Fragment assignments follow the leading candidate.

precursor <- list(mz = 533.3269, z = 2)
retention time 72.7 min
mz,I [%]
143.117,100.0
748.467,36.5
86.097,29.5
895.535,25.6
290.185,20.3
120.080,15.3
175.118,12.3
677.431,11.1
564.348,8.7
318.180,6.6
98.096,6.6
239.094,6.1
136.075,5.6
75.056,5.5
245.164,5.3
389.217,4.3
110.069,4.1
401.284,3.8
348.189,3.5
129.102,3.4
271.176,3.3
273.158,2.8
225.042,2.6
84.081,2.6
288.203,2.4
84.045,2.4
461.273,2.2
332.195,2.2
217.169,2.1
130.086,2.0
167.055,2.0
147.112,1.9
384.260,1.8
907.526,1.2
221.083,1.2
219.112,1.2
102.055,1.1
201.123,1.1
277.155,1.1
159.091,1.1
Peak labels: 175.118 y1+, 288.203 y2+, 401.284 y3+, 564.348 y4+, 677.431 y5+, 748.467 y6+, 895.535 y7+, 318.180 b2+, 389.217 b3+, 271.176 y2-NH3+, 384.260 y3-NH3+, 143.117 a1+, 290.185 a2+, 219.112 internal-FA, 277.155 internal-LY, 332.195 internal-FAL, 348.189 internal-ALY, 461.273 internal-ALYI, 86.097 Imm-L/I, 120.080 Imm-F, 136.075 Imm-Y
Best match: [Carbamidomethyl]-IFALYILR (85%) or something unlisted (15%)
PTMs: carbamidomethylation on the N-terminus
Chemical formula: C53H84N12O11
Explained intensity: 84%
Bonds covered: 7 of 7
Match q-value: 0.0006
Protein: ABC transporter domain-containing protein (PHATRDRAFT_31433, B7FRB6)
Residues: 627-634
Observed mass: 1064.639 Da
Residues the ladder does not order: none

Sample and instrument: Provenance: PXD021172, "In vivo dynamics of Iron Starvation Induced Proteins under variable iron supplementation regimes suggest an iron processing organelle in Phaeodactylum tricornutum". The sample originates from Phaeodactylum tricornutum. The sample: material: cells. Digestion was done with trypsin. The instrument was Q Exactive Plus.